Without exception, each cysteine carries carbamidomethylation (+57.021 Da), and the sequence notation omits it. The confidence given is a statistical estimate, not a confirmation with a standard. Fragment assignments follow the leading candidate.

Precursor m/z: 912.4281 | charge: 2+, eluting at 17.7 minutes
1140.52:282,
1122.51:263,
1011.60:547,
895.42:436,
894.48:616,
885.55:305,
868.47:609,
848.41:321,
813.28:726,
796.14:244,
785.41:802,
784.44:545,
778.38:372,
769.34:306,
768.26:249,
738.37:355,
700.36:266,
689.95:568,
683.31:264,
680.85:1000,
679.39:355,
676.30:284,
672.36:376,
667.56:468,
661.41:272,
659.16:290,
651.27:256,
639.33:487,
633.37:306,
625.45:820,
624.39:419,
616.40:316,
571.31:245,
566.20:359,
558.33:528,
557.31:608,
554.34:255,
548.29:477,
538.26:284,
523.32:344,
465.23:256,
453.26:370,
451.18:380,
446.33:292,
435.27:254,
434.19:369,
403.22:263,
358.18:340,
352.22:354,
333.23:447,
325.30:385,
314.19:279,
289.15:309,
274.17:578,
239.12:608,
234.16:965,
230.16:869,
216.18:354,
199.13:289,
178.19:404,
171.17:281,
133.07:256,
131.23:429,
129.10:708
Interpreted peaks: 234.16 = y_2 +SK; 333.23 = y_3 +V; 446.33 = y_4 +L; 785.41 = y_7 +THT; 1011.60 = y_9 +PE; 274.17 = b_2 +LC; 434.19 = b_3 +C; 676.30 = b_5 +QN; 813.28 = b_6 +H; 1140.52 = b_9 +PET; 129.10 = y_1-H2O; 659.16 = b_5-NH3; 1122.51 = b_9-H2O; 796.14 = b_13²⁺ or b_6-NH3
Best hit: LCCQNHPETHTLVSK (confidence 99%)
Modifications: only the fixed ones
Mass error: -2.1 ppm
Share of listed intensity explained: 25%
Source protein: NFX1-type zinc finger-containing protein 1 (ZNFX1, Q9P2E3)
Organism: Homo sapiens

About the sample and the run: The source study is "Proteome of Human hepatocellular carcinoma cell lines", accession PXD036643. Species: Homo sapiens. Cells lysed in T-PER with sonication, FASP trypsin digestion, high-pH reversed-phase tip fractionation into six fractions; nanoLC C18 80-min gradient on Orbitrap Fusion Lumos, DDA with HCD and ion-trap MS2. Sample conditions: run type: fraction series; strain: HCCLM3; material: cultured cells; health: hepatocellular carcinoma; medium: DMEM with 10% fetal bovine serum; extract: whole-cell lysate tryptic peptides, high-pH reversed-phase fractionated; fraction: 3. Digestion was done with trypsin. How were the ions fragmented? By HCD. Low-resolution MS/MS; allow 0.5 m/z on fragment masses.